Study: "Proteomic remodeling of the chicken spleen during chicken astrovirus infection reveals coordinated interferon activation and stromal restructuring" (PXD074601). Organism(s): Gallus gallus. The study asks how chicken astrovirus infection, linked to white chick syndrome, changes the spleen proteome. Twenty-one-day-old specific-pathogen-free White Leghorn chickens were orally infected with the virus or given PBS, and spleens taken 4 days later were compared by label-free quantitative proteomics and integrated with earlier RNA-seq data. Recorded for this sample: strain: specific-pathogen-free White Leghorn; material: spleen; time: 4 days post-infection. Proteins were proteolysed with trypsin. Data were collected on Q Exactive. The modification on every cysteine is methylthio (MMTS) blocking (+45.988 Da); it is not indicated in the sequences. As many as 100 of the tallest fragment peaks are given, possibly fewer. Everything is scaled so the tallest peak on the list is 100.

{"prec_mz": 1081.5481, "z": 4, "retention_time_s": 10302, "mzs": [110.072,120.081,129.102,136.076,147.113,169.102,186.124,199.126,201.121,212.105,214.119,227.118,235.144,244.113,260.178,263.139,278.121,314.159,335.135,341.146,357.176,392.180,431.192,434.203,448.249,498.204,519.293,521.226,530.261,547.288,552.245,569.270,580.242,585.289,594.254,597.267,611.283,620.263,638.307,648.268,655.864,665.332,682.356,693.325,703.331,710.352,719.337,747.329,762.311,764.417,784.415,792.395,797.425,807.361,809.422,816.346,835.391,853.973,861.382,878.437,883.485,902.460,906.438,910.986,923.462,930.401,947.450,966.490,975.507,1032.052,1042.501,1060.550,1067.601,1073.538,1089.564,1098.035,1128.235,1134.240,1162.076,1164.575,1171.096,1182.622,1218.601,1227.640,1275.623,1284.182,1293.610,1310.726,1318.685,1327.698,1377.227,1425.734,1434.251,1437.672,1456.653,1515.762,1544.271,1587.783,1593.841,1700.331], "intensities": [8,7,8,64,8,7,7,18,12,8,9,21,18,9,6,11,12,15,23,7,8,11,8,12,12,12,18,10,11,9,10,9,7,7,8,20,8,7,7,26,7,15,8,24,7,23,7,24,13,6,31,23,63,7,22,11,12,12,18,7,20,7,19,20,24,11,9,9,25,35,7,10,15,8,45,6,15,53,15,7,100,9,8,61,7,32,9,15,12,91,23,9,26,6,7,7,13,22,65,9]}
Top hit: VYGNYLVNPESGYNVSLLYDLENLPADKDAIVHQAGMLK - near certain, 99%
Mods: none
Cleavages seen: 26 of 38
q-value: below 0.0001
Protein's organism: Gallus gallus
Order not fixed by the main ion series: V1-Y2, G3-N4, P9-G12, P25-D27, A30-I31, H33-Q34, A35-L38
Annotated peaks: 147.113 y1, 519.293 y5, 784.415 y7, 883.485 y8, 1067.601 y10, 1182.622 y11, 1310.726 y12, 655.864 y12^2, 1593.841 y15, 797.425 y15^2, 853.973 y16^2, 910.986 y17^2, 975.507 y18^2, 1032.052 y19^2, 1089.564 y20^2, 1171.096 y21^2, 1227.640 y22^2, 1284.182 y23^2, 1327.698 y24^2, 1377.227 y25^2, 1434.251 y26^2, 1134.240 y31^3, 263.139 b2, 434.203 b4, 597.267 b5, 710.352 b6, 809.422 b7, 923.462 b8, 1293.610 b12, 129.102 y1-18, 1318.685 y24-18^2, 580.242 b5-17, 693.325 b6-17, 792.395 b7-17, 906.438 b8-17, 235.144 a2, 569.270 a5, 682.356 a6, 186.124 int. VN-28, 212.105 int. NP, 214.119 int. VN, 335.135 int. YGN, 341.146 int. NPE, 357.176 int. LEN, 392.180 int. LYD, 521.226 int. YDLE, 110.072 H immonium, 136.076 Y immonium